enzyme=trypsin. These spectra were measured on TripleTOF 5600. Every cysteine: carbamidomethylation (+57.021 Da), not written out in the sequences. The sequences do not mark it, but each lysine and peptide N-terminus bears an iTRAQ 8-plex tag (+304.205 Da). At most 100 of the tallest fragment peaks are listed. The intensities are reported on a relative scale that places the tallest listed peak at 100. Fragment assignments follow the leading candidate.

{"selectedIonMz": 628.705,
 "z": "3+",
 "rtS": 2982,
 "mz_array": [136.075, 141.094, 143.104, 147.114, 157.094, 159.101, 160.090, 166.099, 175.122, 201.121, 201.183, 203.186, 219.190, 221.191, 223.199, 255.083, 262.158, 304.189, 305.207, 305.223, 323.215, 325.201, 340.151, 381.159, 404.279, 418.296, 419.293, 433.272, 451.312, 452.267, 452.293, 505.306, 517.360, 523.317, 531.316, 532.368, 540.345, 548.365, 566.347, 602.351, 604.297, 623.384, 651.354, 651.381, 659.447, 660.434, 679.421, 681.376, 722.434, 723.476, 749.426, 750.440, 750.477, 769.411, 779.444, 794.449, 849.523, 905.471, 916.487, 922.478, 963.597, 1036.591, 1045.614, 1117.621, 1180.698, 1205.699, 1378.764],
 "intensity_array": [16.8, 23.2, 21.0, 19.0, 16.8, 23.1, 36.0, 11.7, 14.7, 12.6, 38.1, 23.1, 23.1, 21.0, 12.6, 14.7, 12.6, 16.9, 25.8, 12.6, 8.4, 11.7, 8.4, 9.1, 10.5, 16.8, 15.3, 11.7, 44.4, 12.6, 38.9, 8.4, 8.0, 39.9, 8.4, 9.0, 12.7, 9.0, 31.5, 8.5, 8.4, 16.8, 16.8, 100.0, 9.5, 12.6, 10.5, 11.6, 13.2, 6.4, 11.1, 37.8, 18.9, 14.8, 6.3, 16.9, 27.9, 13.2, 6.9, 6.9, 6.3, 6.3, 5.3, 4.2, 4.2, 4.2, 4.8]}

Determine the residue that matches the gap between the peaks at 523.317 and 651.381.
That is a gap of 128.064, so it matches glutamine (Q) (residue mass 128.059).

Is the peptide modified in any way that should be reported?
No, none.

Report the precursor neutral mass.
Multiplying (m/z − 1.00728) by 3 gives a neutral mass of 1883.093 Da.

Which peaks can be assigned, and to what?
451.31 (y1 +K), 566.35 (y2 +D), 679.42 (y3 +L), 794.45 (y4 +D), 523.32 (b2 +FA), 651.38 (b3 +Q), 750.44 (b4 +V), 849.52 (b5 +V), 1205.70 (b8 +LQD), 905.47 (y5-NH3), 1117.62 (y7-NH3), 505.31 (b2-H2O), 623.38 (a3)

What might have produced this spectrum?
FAQVVLQDLDK, probability 99%

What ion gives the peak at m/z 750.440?
The peak at m/z 750.440 is b4: the first 4 residues (FAQV), charge 1+.

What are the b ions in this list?
b2, b3, b4, b5 and b8.